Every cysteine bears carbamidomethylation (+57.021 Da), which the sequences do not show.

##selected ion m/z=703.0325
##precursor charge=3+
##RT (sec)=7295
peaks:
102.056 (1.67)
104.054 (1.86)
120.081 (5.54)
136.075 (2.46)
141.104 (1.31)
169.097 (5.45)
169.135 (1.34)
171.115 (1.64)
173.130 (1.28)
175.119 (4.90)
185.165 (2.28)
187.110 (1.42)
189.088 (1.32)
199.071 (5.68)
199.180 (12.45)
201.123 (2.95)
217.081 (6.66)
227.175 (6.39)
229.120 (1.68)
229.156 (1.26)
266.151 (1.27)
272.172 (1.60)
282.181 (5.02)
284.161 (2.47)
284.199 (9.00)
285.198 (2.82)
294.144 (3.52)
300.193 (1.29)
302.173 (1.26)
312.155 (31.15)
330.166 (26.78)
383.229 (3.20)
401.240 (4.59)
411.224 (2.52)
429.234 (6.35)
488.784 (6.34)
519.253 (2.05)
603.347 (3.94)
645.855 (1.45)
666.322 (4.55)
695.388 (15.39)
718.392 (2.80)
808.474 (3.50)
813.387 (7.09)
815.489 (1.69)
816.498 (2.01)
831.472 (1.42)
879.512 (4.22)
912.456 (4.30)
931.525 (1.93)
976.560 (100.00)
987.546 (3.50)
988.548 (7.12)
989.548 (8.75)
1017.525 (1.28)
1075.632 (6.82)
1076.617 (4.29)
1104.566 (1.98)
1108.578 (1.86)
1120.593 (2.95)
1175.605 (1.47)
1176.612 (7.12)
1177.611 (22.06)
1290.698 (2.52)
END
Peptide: GLLASALSGNDPVVFFESQR 90%
Elemental formula: C94H147N25O30; Error: +0.5 ppm; Precursor neutral mass: 2106.076 Da; Residues the ladder does not order: G1-L2, A4-D11, P12-V13, E17-Q19
Labelled peaks: 102.06 immonium E; 120.08 immonium F; 171.12 b2; 175.12 y1; 284.20 b3; 519.25 y4; 666.32 y5; 813.39 y6; 912.46 y7; 1108.58 y9; 1177.61 b13-H2O
Looks chimeric with: ESIVPALPYIFR [z=2] - 217.08 b2; 330.17 b3; 429.23 b4; 695.39 y5; 808.47 y6; 879.51 y7; 976.56 y8; 1075.63 y9

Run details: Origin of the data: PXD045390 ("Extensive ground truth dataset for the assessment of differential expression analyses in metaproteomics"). Protein cleavage by trypsin. Instrument = Orbitrap Exploris 480; fragmentation = HCD.